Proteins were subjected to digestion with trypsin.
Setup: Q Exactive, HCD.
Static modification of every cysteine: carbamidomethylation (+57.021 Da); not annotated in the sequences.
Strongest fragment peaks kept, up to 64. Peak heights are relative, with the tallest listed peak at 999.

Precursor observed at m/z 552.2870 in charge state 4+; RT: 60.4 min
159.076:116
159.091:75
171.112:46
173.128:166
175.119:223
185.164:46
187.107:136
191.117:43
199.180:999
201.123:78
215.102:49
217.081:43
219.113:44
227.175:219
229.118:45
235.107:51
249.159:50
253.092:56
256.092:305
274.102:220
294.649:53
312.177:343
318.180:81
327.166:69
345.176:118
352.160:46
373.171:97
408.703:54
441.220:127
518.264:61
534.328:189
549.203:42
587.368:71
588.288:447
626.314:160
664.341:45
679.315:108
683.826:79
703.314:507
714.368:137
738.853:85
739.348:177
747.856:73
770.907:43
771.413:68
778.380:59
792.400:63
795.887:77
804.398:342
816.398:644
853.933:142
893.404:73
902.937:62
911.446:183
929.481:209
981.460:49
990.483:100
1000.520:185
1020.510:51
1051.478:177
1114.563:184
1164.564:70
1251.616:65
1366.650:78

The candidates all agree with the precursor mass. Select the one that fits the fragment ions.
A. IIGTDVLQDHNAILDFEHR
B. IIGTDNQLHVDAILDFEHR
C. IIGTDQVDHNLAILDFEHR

IIGTDVLQDHNAILDFEHR, labeled A. The b and y ion matches total 23 for A, 16 for B and 16 for C.

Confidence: 0.99
Assigned peaks:
| m/z | ion |
|---|---|
| 199.180 | a2+ |
| 816.398 | y6+ |
| 703.314 | y5+ |
| 588.288 | y4+ |
| 312.177 | y2+ |
| 804.398 | y13++ |
| 256.092 | internal GTD-H2O |
| 175.119 | y1+ |
| 274.102 | internal GTD |
| 227.175 | b2+ |
| 929.481 | y7+ |
| 1000.520 | y8+ |
| 1114.563 | y9+ |
| 911.446 | y15++ |
| 739.348 | y12-NH3++ |
| 626.314 | y10++ |
| 853.933 | y14++ |
| 187.107 | internal DV-CO |
| 441.220 | y3+ |
| 159.076 | internal GT |
| 990.483 | y17++ |
| 373.171 | internal GTDV |
| 738.853 | y12-H2O++ |
| 683.826 | y11++ |
| 1366.650 | y11+ |
| 201.123 | internal LD-CO |
| 795.887 | y13-NH3++ |
| 747.856 | y12++ |
| 1251.616 | y10+ |
| 902.937 | y15-NH3++ |
| 253.092 | internal DH |
| 408.703 | y6++ |
| 294.649 | y4++ |
| 235.107 | y5+++ |
| 215.102 | internal DV |
| 352.160 | y5++ |
| 171.112 | internal IG |
| 229.118 | internal LD |
| 217.081 | internal TD |